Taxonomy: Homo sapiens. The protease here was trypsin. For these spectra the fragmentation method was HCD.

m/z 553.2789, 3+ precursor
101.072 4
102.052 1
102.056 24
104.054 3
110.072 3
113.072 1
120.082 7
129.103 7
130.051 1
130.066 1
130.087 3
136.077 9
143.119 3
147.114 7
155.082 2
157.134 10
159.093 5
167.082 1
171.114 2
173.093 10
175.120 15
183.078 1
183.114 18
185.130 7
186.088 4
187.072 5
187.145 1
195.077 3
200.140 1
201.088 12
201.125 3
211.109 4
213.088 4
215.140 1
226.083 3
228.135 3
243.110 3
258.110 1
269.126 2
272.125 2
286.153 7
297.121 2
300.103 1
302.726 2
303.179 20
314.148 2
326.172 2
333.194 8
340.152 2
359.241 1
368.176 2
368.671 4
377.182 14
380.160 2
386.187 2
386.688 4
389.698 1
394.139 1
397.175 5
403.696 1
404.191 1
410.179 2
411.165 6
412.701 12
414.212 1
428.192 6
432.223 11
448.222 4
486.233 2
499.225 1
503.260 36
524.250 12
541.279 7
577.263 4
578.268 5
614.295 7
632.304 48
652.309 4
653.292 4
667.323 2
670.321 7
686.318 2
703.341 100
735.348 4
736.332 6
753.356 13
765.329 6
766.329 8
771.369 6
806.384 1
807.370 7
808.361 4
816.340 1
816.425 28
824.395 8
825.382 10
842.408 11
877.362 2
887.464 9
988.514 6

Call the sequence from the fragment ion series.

For precursor m/z 553.2789 and charge 3+: neutral mass 1656.815 Da.

Reading the y ions from the C-terminus, with water plus a proton (19.018) as the start:
y1 175.120: +156.102 = R
y2 303.179: +128.059 = Q
y3 432.223: +129.044 = E
y4 503.260: +71.037 = A
y5 632.304: +129.044 = E
y6 703.341: +71.037 = A
y7 816.425: +113.084 = L/I
y8 887.464: +71.039 = A
y9 988.514: +101.050 = T
Difference between MH+ and the last y ion: 669.31 = a stretch of undetermined residues

From a start of one proton (1.007), the b ions read from the N-terminal end:
b2 243.110: +242.103 = maybe N + Q; order not shown
b3 314.148: +71.038 = A
b4 428.192: +114.044 = N
b5 541.279: +113.087 = L/I
b6 670.321: +129.042 = tentatively E
b7 771.369: +101.048 = T
b8 842.408: +71.039 = A

From these steps alone: {242.103}ANL{129.042}TALAEAEQR. Read L as L or I.

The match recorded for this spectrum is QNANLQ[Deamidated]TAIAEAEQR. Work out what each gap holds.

242.103 Da is QN, whose residues add up to 242.102.
129.042 Da is Q[Deamidated], whose residues add up to 129.043.
Calculated mass 1656.807 Da; observed 1656.815 Da.

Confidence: high
Interpreted peaks: 101.072 a1, 102.056 imm(E), 155.082 internal-TA-H2O, 157.134 internal-AI-CO, 173.093 internal-TA, 175.120 y1, 183.078 internal-AE-H2O, 185.130 internal-AI, 186.088 internal-NA, 200.140 internal-NL-CO, 201.088 internal-AE, 226.083 b2-NH3, 228.135 internal-NL, 243.110 b2, 258.110 internal-EQ, 272.125 internal-AEA, 286.153 a3, 297.121 b3-NH3, 303.179 y2, 314.148 b3, 410.179 b4-H2O, 411.165 b4-NH3, 414.212 y3-H2O, 428.192 b4, 432.223 y3, 486.233 y4-NH3, 503.260 y4, 524.250 b5-NH3, 541.279 b5, 614.295 y5-H2O, 632.304 y5, 652.309 b6-H2O, 653.292 b6-NH3, 670.321 b6, 686.318 y6-NH3, 703.341 y6, 753.356 b7-H2O, 771.369 b7, 816.425 y7, 824.395 b8-H2O, 825.382 b8-NH3, 842.408 b8, 887.464 y8, 988.514 y9